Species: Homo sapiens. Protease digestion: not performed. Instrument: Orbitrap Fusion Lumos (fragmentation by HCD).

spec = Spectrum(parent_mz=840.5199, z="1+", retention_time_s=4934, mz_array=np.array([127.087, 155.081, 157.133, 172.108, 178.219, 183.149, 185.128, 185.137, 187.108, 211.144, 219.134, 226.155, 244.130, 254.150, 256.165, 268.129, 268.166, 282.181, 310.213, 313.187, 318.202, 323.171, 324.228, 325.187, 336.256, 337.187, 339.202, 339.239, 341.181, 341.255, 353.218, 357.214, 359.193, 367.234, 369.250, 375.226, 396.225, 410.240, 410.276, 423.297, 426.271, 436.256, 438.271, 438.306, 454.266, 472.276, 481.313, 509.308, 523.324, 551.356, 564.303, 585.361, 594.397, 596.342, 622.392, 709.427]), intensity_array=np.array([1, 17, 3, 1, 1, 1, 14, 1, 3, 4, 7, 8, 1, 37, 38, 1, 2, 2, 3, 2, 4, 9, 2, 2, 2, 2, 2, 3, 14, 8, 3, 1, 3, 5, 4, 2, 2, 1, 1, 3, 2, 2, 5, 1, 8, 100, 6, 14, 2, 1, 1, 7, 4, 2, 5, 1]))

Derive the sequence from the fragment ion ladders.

The 1+ precursor ion, m/z 840.5199, has neutral mass 839.513 Da.

The y ladder begins at 19.018 (water plus a proton) and is read from the C-terminus:
y2 219.134: +200.116 = maybe L/I + S, or T + V; order not shown
y3 318.202: +99.068 = V
y4 375.226: +57.024 = G
y5 472.276: +97.050 = P
y6 585.361: +113.085 = L/I
Last y -> MH+ (whole peptide): 255.16 = maybe R + V; order not shown

b ladder as read from the N-terminus, with a proton (1.007) as the base:
b2 185.128: +184.121 = maybe A + L/I; order not shown
b3 256.165: +71.037 = A
b4 369.250: +113.085 = L/I
b6 523.324: +154.074 = maybe G + P; order not shown
b7 622.392: +99.068 = V
b8 709.427: +87.035 = S
Between the last b ion and the whole peptide (MH+ - H2O): 113.08 = L/I

So far the sequence reads <gap 184.121>ALPGVSL, with masses in place of the unread parts. Read L as L or I.

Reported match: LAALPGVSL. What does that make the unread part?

LA accounts for the 184.121 gap (calc. 184.121).
Total: 839.512 Da calculated, 839.513 Da from the precursor.

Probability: 99%
Fragment matches:
| m/z | ion |
|---|---|
| 219.134 | y2 |
| 318.202 | y3 |
| 375.226 | y4 |
| 472.276 | y5 |
| 585.361 | y6 |
| 185.128 | b2 |
| 256.165 | b3 |
| 369.250 | b4 |
| 523.324 | b6 |
| 622.392 | b7 |
| 709.427 | b8 |
| 357.214 | y4-H2O |
| 454.266 | y5-H2O |
| 157.133 | a2 |
| 341.255 | a4 |
| 594.397 | a7 |
| 127.087 | internal PG-CO |
| 155.081 | internal PG |
| 183.149 | internal LP-CO |
| 187.108 | internal VS |
| 211.144 | internal LP |
| 244.130 | internal GVS |
| 254.150 | internal PGV |
| 268.166 | internal LPG |
| 282.181 | internal ALP |
| 339.202 | internal ALPG |
| 341.181 | internal PGVS |
| 353.218 | internal AALP |
| 367.234 | internal LPGV |